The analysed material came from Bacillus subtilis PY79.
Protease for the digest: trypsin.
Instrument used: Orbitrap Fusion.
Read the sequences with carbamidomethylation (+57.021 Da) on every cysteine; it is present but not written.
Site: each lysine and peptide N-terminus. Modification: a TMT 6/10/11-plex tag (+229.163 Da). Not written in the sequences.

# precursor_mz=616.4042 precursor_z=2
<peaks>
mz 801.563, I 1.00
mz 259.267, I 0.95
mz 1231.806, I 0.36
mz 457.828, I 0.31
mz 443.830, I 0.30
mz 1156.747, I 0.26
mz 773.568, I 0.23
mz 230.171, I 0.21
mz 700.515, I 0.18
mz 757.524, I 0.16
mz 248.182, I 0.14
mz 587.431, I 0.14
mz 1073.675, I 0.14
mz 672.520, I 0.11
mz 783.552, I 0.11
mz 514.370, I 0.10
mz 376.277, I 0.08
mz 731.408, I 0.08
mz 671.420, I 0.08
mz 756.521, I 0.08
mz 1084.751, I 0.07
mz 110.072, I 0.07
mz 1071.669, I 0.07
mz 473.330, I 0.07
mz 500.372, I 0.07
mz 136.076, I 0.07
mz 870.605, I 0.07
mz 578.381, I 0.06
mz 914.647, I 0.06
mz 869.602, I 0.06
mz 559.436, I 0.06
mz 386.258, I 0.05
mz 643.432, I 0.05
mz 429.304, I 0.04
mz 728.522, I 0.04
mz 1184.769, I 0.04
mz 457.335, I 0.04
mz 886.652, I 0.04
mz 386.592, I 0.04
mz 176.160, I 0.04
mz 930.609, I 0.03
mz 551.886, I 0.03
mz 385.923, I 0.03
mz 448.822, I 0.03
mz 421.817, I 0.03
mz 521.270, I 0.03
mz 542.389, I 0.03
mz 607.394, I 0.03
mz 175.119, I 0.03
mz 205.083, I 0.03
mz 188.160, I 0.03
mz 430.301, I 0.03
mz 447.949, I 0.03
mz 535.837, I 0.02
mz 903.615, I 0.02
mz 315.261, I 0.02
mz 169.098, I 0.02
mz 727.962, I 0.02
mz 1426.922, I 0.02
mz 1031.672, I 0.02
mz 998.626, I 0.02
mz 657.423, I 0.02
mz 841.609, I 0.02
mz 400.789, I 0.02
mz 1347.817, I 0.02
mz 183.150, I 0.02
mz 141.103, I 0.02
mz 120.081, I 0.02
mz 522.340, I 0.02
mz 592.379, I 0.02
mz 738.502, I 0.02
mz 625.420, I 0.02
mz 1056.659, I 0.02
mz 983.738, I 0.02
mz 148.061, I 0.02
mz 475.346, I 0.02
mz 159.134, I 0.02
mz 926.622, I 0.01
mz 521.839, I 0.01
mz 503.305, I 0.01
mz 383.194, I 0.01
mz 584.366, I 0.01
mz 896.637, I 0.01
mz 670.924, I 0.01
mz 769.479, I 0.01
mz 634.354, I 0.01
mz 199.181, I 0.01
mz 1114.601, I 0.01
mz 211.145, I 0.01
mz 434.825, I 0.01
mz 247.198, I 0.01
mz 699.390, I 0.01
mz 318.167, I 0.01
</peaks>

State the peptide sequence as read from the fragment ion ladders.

The neutral mass of the precursor (m/z 616.4042, 2+) is 1230.794 Da.

y ions in order from the C-terminus, measured from water plus a proton (19.018):
y1 148.061: +129.043 = E
y2 205.083: +57.022 = G
y3 318.167: +113.084 = L/I
The last y ion falls 913.63 short of MH+, which corresponds to unidentified residues

b series, reading in from the N-terminus, initial value a proton (1.007):
b1 587.431: +586.424 = K(+229.16) with the terminal +229.16
b2 700.515: +113.084 = L/I
b3 801.563: +101.048 = T
b4 914.647: +113.084 = L/I
b6 1084.751: +170.104 = maybe A + V, or G + L/I; order not shown
Gap from the last b ion to MH+ - H2O: 129.04 = E

The peptide matched here is KLTIIGE; its mass is calculated as 1230.795 Da. The mass differences alone cannot distinguish L from I.

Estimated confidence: very strong
Interpreted peaks: [(148.061, "y(1)"), (205.083, "y(2)"), (230.171, "intact tag"), (318.167, "y(3)"), (448.822, "b(4)-H2O(2+)"), (457.828, "b(4)(2+)"), (514.370, "b(5)(2+)"), (559.436, "a(1)"), (587.431, "b(1)"), (672.520, "a(2)"), (700.515, "b(2)"), (773.568, "a(3)"), (783.552, "b(3)-H2O"), (801.563, "b(3)"), (886.652, "a(4)"), (896.637, "b(4)-H2O"), (914.647, "b(4)"), (1084.751, "b(6)"), (1231.806, "precursor")]